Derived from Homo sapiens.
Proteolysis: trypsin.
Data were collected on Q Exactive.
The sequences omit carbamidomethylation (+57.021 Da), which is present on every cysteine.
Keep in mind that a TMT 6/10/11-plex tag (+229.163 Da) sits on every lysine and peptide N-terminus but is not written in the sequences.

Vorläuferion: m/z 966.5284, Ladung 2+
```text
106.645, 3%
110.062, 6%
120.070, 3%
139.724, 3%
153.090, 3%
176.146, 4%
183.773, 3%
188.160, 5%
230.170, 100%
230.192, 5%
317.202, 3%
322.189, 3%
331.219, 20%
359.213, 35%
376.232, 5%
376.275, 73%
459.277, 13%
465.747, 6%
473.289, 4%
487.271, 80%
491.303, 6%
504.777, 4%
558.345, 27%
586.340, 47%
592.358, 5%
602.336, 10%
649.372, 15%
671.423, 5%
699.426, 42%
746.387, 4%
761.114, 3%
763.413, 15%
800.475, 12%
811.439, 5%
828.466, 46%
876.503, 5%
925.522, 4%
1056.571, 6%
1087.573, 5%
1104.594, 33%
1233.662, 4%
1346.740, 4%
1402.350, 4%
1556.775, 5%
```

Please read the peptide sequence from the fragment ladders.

Precursor at m/z 966.5284 and 2+, hence neutral mass 1931.042 Da.

The y ions, taken from the C-terminus, build up from water plus a proton (19.018):
y1 376.275: +357.257 = K(+229.16)
y2 491.303: +115.028 = D
y3 592.358: +101.055 = T
y4 649.372: +57.014 = G
y5 763.413: +114.041 = N
y6 876.503: +113.090 = L/I
y8 1104.594: +228.091 = possibly M + P, or N + N
Gap between the last y ion and the whole peptide (MH+): 827.46 = an unread stretch

With a proton (1.007) as the starting point, the b ladder from the N-terminus reads:
b1 359.213: +358.206 = E with the terminal +229.16
b2 487.271: +128.058 = Q
b3 586.340: +99.069 = V
b4 699.426: +113.086 = L/I
b5 828.466: +129.040 = E
b6 925.522: +97.056 = P
b7 1056.571: +131.049 = M
b(n) 1556.775: +500.204 = an unread stretch
MH+ minus water minus the last b ion: 357.26 = K(+229.16)

Matched peptide: EQVLEPMLNGTDK. Calculated mass: 1931.044 Da. Note that the steps do not separate L from I.

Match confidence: 0.99
Explained peaks: 230.17 intact tag, 331.22 a1, 359.21 b1, 376.28 y1, 459.28 a2, 473.29 y2-H2O, 487.27 b2, 491.30 y2, 558.35 a3, 586.34 b3, 592.36 y3, 649.37 y4, 699.43 b4, 746.39 y5-NH3, 763.41 y5, 800.48 a5, 811.44 b5-NH3, 828.47 b5, 876.50 y6, 925.52 b6, 1056.57 b7, 1087.57 y8-NH3, 1104.59 y8, 1556.78 b12